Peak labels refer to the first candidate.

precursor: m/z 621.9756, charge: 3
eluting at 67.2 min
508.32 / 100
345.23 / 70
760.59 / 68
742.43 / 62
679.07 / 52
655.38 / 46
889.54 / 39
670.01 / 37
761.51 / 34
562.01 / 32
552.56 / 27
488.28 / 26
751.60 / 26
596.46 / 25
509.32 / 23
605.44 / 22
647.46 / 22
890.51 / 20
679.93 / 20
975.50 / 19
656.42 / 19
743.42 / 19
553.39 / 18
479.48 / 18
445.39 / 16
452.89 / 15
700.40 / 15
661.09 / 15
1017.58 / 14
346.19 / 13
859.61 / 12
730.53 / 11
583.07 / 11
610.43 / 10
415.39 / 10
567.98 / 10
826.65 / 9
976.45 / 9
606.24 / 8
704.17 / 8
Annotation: 345.23 y3+ +PTK, 508.32 y4+ +Y, 655.38 y5+ +F, 742.43 y6+ +S, 889.54 y7+ +F, 445.39 y7++, 1017.58 y9+ +GA, 583.07 y10++ +F, 700.40 b7+, 452.89 b9++ +FG, 975.50 b10+ +A, 488.28 b10++, 562.01 b11++ +F, 605.44 b12++ +S, 679.07 b13++ +F, 760.59 b14++ +Y, 859.61 b16++ +PT, 415.39 b8-H2O++, 479.48 b10-H2O++, 596.46 b12-H2O++, 670.01 b13-H2O++, 751.60 b14-H2O++, 656.42 y5+ 13C, 743.42 y6+ 13C, 890.51 y7+ 13C, 976.45 b10+ 13C
Interpretation: HVGTFGTFGAFSFYPTK
ID confidence: confident
Not ruled out: nothing close
Modifications: none | Molecular formula: C91H122N20O23 | Mass error: +3.1 ppm | Cleavages seen: 9 of 16 | Observed mass: 1862.905 Da | Stretches of unproven order: H1-T7, P15-T16

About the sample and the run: Species of origin: Cutibacterium granulosum DSM 20700. Enzyme: trypsin. Instrument used: Orbitrap Fusion Lumos. Fragmentation used: CID. The fragment scans are low resolution (about ±0.5 m/z).